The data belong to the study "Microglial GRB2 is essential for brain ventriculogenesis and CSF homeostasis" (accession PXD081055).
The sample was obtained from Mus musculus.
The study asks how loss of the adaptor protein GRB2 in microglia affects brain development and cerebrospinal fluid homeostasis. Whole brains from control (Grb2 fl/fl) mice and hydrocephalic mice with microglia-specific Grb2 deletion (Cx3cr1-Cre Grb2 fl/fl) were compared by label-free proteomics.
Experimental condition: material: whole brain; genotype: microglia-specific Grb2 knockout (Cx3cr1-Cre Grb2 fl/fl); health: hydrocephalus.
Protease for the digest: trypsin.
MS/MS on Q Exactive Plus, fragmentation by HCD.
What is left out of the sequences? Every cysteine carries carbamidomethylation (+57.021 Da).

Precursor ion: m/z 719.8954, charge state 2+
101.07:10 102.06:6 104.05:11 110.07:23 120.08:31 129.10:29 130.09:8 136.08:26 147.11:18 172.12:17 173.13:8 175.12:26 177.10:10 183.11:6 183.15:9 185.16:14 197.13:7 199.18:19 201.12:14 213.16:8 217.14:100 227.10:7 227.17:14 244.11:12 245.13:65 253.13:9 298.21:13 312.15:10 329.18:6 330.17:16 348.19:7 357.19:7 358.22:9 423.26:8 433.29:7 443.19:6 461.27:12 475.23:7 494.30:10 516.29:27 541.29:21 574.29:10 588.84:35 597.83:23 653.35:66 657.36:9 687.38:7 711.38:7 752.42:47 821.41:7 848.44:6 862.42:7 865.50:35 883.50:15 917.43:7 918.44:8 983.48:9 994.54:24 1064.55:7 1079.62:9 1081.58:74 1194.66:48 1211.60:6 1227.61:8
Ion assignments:
- a2, 217.14
- y9, 1081.58
- y5, 653.35
- b2, 245.13
- y10, 1194.66
- y6, 752.42
- y7, 865.50
- y4, 516.29
- y1, 175.12
- y8, 994.54
- y10++, 597.83
- H immonium, 110.07
- y9++, 541.29
- int. II-CO, 199.18
- int. ISE, 330.17
- int. IS, 201.12
- int. II, 227.17
- int. LV-CO, 185.16
- M immonium, 104.05
- b5, 574.29
- b3, 358.22
- int. LV, 213.16
- int. IS-CO, 173.13
- y9-NH3, 1064.55
- parent-NH3++, 711.38
- b6, 687.38
- E immonium, 102.06
- int. IS-H2O, 183.11
Proposed sequence: MIISELVHNNLR [firm, 99%]
Theoretical neutral mass: 1437.7762 Da
Precursor mass error: +0.0 ppm
Intensity explained: 64%
Stretches of unproven order: M1-I2, N9-L11